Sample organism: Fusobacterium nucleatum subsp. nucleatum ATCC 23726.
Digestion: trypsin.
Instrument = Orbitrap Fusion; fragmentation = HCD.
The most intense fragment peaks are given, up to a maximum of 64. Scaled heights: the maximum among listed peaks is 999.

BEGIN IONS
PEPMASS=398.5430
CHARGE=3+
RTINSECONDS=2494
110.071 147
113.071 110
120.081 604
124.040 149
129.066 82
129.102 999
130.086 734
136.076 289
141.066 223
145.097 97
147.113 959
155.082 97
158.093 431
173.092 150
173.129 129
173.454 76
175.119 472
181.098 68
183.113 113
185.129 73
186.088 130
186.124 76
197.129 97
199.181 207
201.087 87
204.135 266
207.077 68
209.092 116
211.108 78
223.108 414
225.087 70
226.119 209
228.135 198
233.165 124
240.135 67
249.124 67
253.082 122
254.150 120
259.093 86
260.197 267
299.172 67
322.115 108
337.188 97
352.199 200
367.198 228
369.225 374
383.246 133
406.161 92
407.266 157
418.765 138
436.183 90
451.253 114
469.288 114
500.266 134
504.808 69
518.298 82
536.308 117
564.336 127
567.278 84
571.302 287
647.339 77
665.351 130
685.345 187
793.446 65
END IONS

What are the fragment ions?
mz,ion
147.11,y1
260.20,y2
407.27,y3
204.14,y3^2+
536.31,y4
665.35,y5
793.45,y6
186.09,b2
129.10,y1-18
130.09,y1-17
518.30,y4-18
647.34,y5-18
158.09,a2
406.16,internal-EEF
120.08,immonium F

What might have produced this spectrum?
* NATNKEEFLK	almost certain, 99%

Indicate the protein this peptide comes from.
Ethanolamine ammonia-lyase small subunit (eutC, Q8RH35), residues 61 to 70.

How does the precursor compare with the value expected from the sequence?
Using the theoretical m/z of 398.5435, one obtains an error of -1.4 ppm.